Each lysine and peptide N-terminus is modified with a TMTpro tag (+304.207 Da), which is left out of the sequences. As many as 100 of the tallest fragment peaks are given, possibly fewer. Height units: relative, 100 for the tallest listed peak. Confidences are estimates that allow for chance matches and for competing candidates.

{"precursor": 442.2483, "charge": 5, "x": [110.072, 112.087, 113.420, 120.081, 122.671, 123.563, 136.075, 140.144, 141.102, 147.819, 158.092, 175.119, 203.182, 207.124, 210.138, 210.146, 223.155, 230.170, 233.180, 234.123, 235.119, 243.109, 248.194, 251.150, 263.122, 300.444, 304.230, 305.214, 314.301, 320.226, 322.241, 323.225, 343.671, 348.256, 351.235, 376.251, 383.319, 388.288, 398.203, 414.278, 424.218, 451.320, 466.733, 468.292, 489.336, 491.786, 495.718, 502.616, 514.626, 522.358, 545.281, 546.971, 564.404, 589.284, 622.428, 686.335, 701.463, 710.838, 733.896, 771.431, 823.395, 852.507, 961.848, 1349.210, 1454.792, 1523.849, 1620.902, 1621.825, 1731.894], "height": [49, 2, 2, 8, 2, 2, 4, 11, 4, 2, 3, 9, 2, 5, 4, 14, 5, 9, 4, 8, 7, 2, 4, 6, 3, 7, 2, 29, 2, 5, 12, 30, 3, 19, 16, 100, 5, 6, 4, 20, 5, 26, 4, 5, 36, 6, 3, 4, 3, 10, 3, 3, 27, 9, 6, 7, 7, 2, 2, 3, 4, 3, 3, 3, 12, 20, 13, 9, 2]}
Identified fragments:
376.251 → b1
110.072 → imm(H)
489.336 → b2
305.214 → whole tag
564.404 → y2
451.320 → y1
1523.849 → y10-H3PO4
348.256 → a1
351.235 → y3^2
1620.902 → y11-H3PO4
1621.825 → y10
701.463 → y3
235.119 → internal-PH
251.150 → internal-HL
207.124 → internal-PH-CO
468.292 → y5^2
223.155 → internal-HL-CO
112.087 → imm(R-NH3)
Call: AIPPERHS(ph)PHHLK
ID confidence: 99%
PTMs: phosphorylation on S8
Elemental formula: C84[13C]14H158N25[15N]4O26P
Precursor error: +1.3 ppm
From protein: Nuclear receptor corepressor 2 (NCOR2, Q9Y618)
Residues: 1334-1346
Order not fixed by the main ion series: P4-S8, P9-H10

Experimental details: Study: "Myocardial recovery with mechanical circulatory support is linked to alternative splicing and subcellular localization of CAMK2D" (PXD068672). Source organism: Homo sapiens. Sample details: material: left ventricular myocardium. The digesting enzyme was trypsin. Data acquired on Q Exactive HF-X. Fragment peaks have been charge-reduced to 1+ wherever their charge could be determined.